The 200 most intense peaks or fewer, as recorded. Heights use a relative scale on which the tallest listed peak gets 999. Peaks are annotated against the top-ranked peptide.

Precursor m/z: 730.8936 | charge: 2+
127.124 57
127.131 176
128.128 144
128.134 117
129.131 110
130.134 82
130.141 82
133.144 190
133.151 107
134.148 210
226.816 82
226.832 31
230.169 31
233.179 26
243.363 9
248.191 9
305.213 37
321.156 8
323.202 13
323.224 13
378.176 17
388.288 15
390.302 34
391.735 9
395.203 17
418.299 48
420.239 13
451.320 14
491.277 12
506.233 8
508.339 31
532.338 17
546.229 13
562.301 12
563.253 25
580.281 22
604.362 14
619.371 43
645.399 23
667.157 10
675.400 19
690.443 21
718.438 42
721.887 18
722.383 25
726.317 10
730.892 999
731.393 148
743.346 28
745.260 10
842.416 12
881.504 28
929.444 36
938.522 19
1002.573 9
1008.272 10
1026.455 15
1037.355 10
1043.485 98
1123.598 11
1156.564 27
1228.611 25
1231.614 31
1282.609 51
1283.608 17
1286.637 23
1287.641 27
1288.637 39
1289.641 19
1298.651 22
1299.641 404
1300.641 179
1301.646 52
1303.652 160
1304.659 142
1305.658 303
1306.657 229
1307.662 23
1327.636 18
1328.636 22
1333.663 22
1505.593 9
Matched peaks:
127.124 reporter ion
127.131 reporter ion
128.128 reporter ion
128.134 reporter ion
129.131 reporter ion
130.134 reporter ion
130.141 reporter ion
133.144 reporter ion
133.151 reporter ion
134.148 reporter ion
305.213 intact tag
321.156 y2-NH3
378.176 y3-NH3
390.302 a1
395.203 y3
418.299 b1
506.233 y4-NH3
532.338 b2
563.253 y5-NH3
580.281 y5
619.371 b3
690.443 a4
718.438 b4
721.887 p-H2O++
722.383 p-NH3++
726.317 y6-NH3
730.892 p++
731.393 p++ isotope
743.346 y6
842.416 y7
881.504 b5
929.444 y8
938.522 b6
1026.455 y9-NH3
1043.485 y9
1123.598 b8
Shortlist:
- [TMTpro]-INSVYGQGYR (99%)
Modifications: a TMTpro tag on the N-terminus; Formula: C59[13C]7H102N16[15N]2O19; Mass error: -1.2 ppm; Source protein: Two-component response regulator (Bd0569, Q6MQA9); Precursor neutral mass: 1459.773 Da; Residues whose order the peaks leave open: Y9-R10

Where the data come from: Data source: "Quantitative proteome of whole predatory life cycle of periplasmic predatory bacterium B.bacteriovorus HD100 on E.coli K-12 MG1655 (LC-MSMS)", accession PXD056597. The sample under study is from Bdellovibrio bacteriovorus HD100. Recorded for this sample: strain: HD100 and K-12 MG1655; material: cell pellet; genotype: wild type; medium: Ca/HEPES buffer. The peptides result from digestion with trypsin. The instrument in this experiment was Orbitrap Fusion Lumos.